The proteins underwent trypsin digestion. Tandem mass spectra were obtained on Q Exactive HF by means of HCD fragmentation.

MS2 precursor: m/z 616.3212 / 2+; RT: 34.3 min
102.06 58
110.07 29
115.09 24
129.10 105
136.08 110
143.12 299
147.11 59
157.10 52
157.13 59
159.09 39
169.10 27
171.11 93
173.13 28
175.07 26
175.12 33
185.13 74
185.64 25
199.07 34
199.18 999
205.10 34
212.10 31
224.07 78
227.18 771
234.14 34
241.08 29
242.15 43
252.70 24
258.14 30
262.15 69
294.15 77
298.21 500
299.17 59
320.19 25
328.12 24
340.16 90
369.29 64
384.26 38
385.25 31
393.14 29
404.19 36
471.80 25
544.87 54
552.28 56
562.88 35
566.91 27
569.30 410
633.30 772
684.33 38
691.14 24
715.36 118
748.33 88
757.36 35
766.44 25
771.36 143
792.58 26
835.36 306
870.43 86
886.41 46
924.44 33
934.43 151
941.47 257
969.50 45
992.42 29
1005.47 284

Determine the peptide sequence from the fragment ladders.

The uncharged mass of the precursor at m/z 616.3212 (2+) is 1230.628 Da.

y series (read from the C-terminus; start 19.018, water plus a proton):
y1 147.11: +128.09 = K
y2 294.15: +147.04 = M(+15.99)
y? 633.30: +339.15 = a stretch of undetermined residues
y? 748.33: +115.03 = D
y? 835.36: +87.03 = S
y? 934.43: +99.07 = V
y? 1005.47: +71.04 = A
The gap from the last y ion to the whole peptide (MH+) is 226.17, which corresponds to tentatively L/I + L/I

b-ion ladder, read starting at the N-terminus, from a single proton (1.007):
b2 227.18: +226.17 = tentatively L/I + L/I
b3 298.21: +71.03 = A

Result: <gap 226.17>AVSD<gap 339.15>M(ox)K, incomplete where a mass is shown.

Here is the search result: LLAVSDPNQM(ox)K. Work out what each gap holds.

226.17: LL, 226.168 by calculation
339.15: PNQ, 339.154 by calculation
Calculated mass 1230.628 Da; observed 1230.628 Da.

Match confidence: 99%
Matched peaks:
147.11 → y1 +K
294.15 → y2 +M(ox)
633.30 → y5 +PNQ
748.33 → y6 +D
835.36 → y7 +S
934.43 → y8 +V
1005.47 → y9 +A
227.18 → b2 +LL
298.21 → b3 +A
129.10 → y1-H2O
404.19 → y3-H2O
569.30 → y5-CH4SO
684.33 → y6-CH4SO
771.36 → y7-CH4SO
870.43 → y8-CH4SO
941.47 → y9-CH4SO
199.18 → a2
143.12 → internal AV-CO
157.13 → internal LA-CO
171.11 → internal AV
185.13 → internal LA
212.10 → internal PN
258.14 → internal AVS
340.16 → internal PNQ